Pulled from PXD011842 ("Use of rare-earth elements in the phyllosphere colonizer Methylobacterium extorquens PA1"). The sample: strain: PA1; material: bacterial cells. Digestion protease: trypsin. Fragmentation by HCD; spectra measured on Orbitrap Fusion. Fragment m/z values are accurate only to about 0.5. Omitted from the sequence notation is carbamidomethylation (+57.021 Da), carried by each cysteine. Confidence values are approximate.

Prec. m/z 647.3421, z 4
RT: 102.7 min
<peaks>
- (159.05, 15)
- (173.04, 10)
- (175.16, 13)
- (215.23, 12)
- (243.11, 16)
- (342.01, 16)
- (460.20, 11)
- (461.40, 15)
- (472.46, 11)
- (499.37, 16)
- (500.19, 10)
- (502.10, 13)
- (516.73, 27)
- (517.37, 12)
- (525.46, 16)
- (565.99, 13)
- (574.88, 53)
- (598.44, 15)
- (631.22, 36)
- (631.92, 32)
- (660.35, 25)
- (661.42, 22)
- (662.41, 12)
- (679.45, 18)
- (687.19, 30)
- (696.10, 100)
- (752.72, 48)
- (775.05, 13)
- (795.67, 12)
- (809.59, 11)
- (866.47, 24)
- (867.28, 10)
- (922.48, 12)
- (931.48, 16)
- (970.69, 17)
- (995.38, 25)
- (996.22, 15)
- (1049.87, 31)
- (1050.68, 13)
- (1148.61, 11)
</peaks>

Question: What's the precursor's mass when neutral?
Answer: 2585.339 Da; that is (m/z − 1.00728) times 4.

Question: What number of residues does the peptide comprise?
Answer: 25 residues in total.

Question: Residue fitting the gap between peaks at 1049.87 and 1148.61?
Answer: A difference of 98.74 is observed; it matches valine (V), residue mass 99.07.

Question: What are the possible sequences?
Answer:
* AAGADIVGAEDLLEIVQGGKIEFDR, near certain, 99%

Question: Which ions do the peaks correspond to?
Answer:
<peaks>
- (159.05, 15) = ?
- (173.04, 10) = ?
- (175.16, 13) = y1
- (215.23, 12) = ?
- (243.11, 16) = ?
- (342.01, 16) = ?
- (460.20, 11) = ?
- (461.40, 15) = y8²⁺
- (472.46, 11) = ?
- (499.37, 16) = b6
- (500.19, 10) = ?
- (502.10, 13) = y13³⁺
- (516.73, 27) = ?
- (517.37, 12) = ?
- (525.46, 16) = y9²⁺
- (565.99, 13) = ?
- (574.88, 53) = y10²⁺
- (598.44, 15) = b7
- (631.22, 36) = ?
- (631.92, 32) = ?
- (660.35, 25) = ?
- (661.42, 22) = ?
- (662.41, 12) = ?
- (679.45, 18) = y5
- (687.19, 30) = y12-H2O²⁺
- (696.10, 100) = y12²⁺
- (752.72, 48) = y13²⁺
- (775.05, 13) = ?
- (795.67, 12) = ?
- (809.59, 11) = ?
- (866.47, 24) = y15²⁺
- (867.28, 10) = ?
- (922.48, 12) = ?
- (931.48, 16) = y16²⁺
- (970.69, 17) = b11
- (995.38, 25) = y18²⁺
- (996.22, 15) = ?
- (1049.87, 31) = y9
- (1050.68, 13) = y9 M+1
- (1148.61, 11) = y10
</peaks>

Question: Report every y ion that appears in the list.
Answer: y1, y5, y8, y9, y10, y12, y13, y15, y16 and y18.

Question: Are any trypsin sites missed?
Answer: 1; cleavage was missed after K20.